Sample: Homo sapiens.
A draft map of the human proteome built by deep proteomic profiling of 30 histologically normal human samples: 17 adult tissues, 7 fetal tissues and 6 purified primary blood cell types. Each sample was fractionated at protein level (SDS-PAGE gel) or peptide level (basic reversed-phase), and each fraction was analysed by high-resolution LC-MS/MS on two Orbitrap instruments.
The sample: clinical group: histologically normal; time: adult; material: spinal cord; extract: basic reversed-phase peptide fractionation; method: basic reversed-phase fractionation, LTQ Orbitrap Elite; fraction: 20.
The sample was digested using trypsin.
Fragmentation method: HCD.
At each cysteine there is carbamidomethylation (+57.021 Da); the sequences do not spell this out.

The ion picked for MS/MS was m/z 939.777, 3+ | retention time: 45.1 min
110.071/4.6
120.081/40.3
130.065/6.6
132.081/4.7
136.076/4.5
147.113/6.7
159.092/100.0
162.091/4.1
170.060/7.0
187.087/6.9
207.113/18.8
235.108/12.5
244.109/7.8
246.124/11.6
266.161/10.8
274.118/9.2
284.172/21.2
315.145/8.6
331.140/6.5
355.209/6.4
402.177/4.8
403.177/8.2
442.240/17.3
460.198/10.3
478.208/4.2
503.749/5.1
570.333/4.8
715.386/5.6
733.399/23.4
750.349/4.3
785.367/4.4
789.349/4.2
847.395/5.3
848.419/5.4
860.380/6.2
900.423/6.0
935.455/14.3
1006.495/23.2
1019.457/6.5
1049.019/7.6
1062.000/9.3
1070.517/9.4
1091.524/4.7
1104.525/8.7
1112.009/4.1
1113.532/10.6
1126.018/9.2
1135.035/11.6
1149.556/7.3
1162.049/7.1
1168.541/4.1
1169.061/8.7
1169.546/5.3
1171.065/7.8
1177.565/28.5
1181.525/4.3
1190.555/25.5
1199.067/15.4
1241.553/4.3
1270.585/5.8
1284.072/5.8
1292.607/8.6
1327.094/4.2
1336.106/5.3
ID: FSWGAEGQRPGFGYGGR[Deamidated]ASDYKSAHK (fair, 80%) or FSWGAEGQ[Deamidated]RPGFGYGGRASDYKSAHK (speculative, 15%)
These differ only in where the modification sits.
Source protein: Myelin basic protein (MBP, P02686)
Location: 248-273
Taxon: Homo sapiens
Measured neutral mass: 2816.309 Da
Interpreted peaks (best match): 110.071 is imm(H) | 120.081 is imm(F) | 136.076 is imm(Y) | 147.113 is y1 | 159.092 is imm(W) | 207.113 is a2 | 235.108 is b2 | 244.109 is internal WG | 246.124 is internal SW-CO | 266.161 is y2-H2O | 274.118 is internal SW | 284.172 is y2 | 315.145 is internal WGA | 331.140 is internal SWG | 355.209 is y3 | 402.177 is internal SWGA | 403.177 is b3-H2O | 442.240 is y4 | 460.198 is b4-H2O | 478.208 is b4 | 503.749 is y9 2+ | 570.333 is y5 | 715.386 is y6-H2O | 733.399 is y6 | 848.419 is y7 | 935.455 is y8 | 1006.495 is y9 | 1019.457 is b9 | 1062.000 is y20-NH3 2+ | 1070.517 is y20 2+ | 1135.035 is y21 2+ | 1162.049 is y22-NH3 2+ | 1190.555 is y23-NH3 2+ | 1199.067 is y23 2+ | 1327.094 is b25-H2O 2+ | 1336.106 is b25 2+